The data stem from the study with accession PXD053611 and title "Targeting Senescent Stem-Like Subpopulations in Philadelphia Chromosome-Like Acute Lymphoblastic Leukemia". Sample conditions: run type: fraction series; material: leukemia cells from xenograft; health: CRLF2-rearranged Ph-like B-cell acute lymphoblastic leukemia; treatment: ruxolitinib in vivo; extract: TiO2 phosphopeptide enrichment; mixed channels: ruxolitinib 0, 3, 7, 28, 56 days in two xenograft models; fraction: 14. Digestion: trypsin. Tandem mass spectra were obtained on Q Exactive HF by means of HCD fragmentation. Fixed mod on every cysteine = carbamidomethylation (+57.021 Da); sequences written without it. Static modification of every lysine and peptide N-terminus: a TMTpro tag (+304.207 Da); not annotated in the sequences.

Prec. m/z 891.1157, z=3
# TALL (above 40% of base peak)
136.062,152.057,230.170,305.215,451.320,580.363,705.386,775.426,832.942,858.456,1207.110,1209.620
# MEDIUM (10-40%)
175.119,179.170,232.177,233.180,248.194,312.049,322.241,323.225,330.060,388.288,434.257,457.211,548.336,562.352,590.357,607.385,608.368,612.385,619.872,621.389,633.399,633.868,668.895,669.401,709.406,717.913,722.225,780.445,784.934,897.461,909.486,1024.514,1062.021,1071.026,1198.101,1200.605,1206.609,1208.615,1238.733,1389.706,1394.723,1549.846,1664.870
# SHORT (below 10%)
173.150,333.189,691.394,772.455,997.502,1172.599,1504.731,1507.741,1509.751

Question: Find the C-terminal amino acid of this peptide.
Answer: Lysine, written K.

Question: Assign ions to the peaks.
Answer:
451.320 → y1
705.386 → b3
305.215 → tag ion
858.456 → p-H3PO4 3+
832.942 → b9-H3PO4 2+
775.426 → b8-H3PO4 2+
580.363 → y2
633.868 → b5 2+
909.486 → y5
1024.514 → y6
1664.870 → b9-H3PO4
780.445 → y4
590.357 → b2
1549.846 → b8-H3PO4
709.406 → y3
717.913 → b7-H3PO4 2+
434.257 → b1
562.352 → y2-H2O
1062.021 → b13-H3PO4 2+
897.461 → b10-H3PO4 2+
548.336 → DK internal
691.394 → y3-H2O
997.502 → b12-H3PO4 2+

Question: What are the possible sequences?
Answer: ERDKEVS(ph)DDEAEEK
Certainty: almost certain
Other possibilities: none

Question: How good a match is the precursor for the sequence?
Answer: With a calculated m/z of 891.1142, the error comes to +1.7 ppm.